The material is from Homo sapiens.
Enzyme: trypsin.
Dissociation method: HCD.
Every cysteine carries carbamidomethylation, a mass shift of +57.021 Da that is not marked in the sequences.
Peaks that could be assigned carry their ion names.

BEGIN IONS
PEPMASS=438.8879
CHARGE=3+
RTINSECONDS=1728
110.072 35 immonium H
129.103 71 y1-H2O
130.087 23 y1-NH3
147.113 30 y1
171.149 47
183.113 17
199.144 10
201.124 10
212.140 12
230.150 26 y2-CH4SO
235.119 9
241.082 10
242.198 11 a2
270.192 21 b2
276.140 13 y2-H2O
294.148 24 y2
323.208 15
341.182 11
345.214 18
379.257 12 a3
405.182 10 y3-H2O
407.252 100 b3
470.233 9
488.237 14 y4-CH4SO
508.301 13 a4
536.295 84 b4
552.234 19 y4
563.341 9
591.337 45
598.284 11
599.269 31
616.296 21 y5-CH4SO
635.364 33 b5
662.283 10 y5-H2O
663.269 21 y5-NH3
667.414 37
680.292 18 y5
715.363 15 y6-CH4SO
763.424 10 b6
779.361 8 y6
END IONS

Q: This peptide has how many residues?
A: It contains 10 residues.

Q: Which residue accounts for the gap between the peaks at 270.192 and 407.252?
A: The two peaks differ by 137.060; this matches histidine (H), residue mass 137.059.

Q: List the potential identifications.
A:
1. RIHEVQEEM[+15.9949]K (confidence 99%)

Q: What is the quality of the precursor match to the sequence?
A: With a calculated m/z of 438.8872, the error comes to +1.6 ppm.

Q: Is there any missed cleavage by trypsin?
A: Number missed: 1, directly after R1.

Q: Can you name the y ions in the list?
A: y1, y2, y4, y5 and y6.

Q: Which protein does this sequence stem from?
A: Ubiquitin conjugation factor E4 B (UBE4B, O95155), residues 1047 to 1056.